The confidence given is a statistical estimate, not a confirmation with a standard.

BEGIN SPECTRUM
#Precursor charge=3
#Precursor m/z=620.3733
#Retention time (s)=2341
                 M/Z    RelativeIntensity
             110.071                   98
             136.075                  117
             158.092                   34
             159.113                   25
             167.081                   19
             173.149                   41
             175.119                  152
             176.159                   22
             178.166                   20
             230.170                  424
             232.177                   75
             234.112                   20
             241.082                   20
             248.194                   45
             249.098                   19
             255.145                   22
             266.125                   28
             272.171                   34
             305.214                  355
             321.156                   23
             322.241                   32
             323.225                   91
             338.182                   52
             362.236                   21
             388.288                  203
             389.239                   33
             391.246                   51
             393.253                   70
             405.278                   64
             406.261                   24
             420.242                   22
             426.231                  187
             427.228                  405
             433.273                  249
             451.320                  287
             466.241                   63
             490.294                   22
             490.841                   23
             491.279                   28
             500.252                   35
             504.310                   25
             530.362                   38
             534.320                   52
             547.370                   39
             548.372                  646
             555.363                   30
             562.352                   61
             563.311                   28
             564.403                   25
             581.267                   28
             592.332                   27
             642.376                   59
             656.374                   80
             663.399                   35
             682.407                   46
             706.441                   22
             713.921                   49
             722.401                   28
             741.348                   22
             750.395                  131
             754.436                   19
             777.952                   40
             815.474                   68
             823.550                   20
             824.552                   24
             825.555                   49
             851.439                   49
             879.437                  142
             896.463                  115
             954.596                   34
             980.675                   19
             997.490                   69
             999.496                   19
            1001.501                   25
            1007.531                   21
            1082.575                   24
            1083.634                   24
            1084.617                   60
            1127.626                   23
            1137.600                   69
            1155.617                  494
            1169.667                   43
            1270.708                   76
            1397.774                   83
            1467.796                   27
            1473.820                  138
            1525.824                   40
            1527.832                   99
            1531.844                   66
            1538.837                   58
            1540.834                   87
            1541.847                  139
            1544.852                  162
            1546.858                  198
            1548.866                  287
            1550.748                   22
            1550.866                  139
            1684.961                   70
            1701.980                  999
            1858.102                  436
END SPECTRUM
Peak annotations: cleaved tag 305.214 | a_1 405.278 | b_1 433.273 | y_1 451.320 | y_3^2+ 490.841 | y_2-18 530.362 | b_2 534.320 | y_2 548.372 | y_4^2+ 555.363 | b_6^2+ 656.374 | y_6^2+ 663.399 | y_7^2+ 713.921 | a_4 722.401 | b_4 750.395 | a_5 851.439 | b_5 879.437 | y_3 980.675
Candidates, best first:
- (+304.21)-QTSEEK(+304.21)PK(+304.21), confident
PTMs: a TMTpro tag on the N-terminus, a TMTpro tag on K6 and a TMTpro tag on K8
Formula: C63[13C]21H142N14[15N]6O25
Calculated monoisotopic mass: 1858.0982 Da
Mass error: -0.0 ppm
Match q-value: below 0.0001
Organism: Mus musculus
Precursor neutral mass: 1858.098 Da

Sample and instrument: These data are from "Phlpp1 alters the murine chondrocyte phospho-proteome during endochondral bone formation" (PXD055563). The biological source of the sample is Mus musculus. Recorded for this sample: material: chondrocytes; extract: total protein (unenriched); fraction: 05. Proteolysis was carried out with trypsin. Analysis was carried out on Orbitrap Fusion Lumos.